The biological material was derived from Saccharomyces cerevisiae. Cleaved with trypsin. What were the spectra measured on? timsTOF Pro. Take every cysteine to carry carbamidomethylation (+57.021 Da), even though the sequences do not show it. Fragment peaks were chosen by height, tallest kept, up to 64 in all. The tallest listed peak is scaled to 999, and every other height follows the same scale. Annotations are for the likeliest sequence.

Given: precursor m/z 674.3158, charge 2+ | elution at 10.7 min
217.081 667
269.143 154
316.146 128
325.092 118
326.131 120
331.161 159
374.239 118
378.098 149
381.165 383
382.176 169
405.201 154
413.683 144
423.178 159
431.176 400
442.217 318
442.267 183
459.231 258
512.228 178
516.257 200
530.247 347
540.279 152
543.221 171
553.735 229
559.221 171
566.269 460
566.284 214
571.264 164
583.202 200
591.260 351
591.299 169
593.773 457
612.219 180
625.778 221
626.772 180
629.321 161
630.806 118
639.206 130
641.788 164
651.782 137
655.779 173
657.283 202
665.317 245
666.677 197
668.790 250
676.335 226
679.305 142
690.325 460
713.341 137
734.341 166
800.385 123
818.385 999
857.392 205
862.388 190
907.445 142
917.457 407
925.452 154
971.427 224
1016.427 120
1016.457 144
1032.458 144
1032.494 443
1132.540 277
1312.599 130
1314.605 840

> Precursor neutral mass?
Using (m/z − 1.00728) × 2, the mass is 1346.617 Da.

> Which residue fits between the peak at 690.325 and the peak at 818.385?
The spacing comes out at 128.060. That corresponds to glutamine (Q), residue mass 128.059.

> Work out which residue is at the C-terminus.
K (lysine).

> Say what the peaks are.
217.081 -> b2; 316.146 -> b3; 405.201 -> y3; 431.176 -> b4; 459.231 -> y8++; 512.228 -> b5-H2O; 530.247 -> b5; 566.284 -> y10++; 591.260 -> y5; 630.806 -> y11++; 665.317 -> precursor-H2O++; 690.325 -> y6; 800.385 -> y7-H2O; 818.385 -> y7; 917.457 -> y8; 1032.494 -> y9

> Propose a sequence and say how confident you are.
SEVDVQVDAEEK
Posterior probability: 0.99